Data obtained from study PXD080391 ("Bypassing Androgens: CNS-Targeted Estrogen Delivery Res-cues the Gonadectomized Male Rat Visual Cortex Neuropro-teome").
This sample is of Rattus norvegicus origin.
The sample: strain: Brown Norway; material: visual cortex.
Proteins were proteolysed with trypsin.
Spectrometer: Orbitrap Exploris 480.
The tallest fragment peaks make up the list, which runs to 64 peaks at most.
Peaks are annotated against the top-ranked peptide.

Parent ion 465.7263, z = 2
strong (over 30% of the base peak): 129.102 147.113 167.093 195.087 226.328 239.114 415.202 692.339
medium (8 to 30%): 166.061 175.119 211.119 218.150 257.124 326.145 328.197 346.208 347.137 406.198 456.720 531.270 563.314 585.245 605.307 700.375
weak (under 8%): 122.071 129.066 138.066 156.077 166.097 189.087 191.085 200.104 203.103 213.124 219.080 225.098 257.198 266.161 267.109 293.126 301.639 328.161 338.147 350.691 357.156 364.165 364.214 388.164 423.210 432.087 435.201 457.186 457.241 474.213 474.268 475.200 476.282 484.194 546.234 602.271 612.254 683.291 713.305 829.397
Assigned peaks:
129.102	y1-H2O
147.113	y1
191.085	internal SM-CO
200.104	internal QA
211.119	a2
218.150	y2
219.080	internal SM
225.098	internal HS
239.114	b2
257.124	internal QQ
293.126	b5++
326.145	b3
328.161	internal QQA
328.197	y3-H2O
346.208	y3
347.137	internal SMQ
357.156	b6++
388.164	internal MQQ
406.198	y7-H2O++
415.202	y7++
456.720	parent-H2O++
457.186	b4
457.241	y4-NH3
474.268	y4
475.200	internal SMQQ
484.194	internal HSMQ
585.245	b5
605.307	y5
692.339	y6
713.305	b6
829.397	y7
Assignment: THSMQQAK
Confidence in the match: 0.99
Modified residues: none
Chemical formula: C37H63N13O13S
Calculated mass: 929.4389 Da
Precursor mass error: -0.9 ppm
Explained intensity: 64%
Backbone bonds with an ion: 7 of 7
Measured neutral mass: 929.438 Da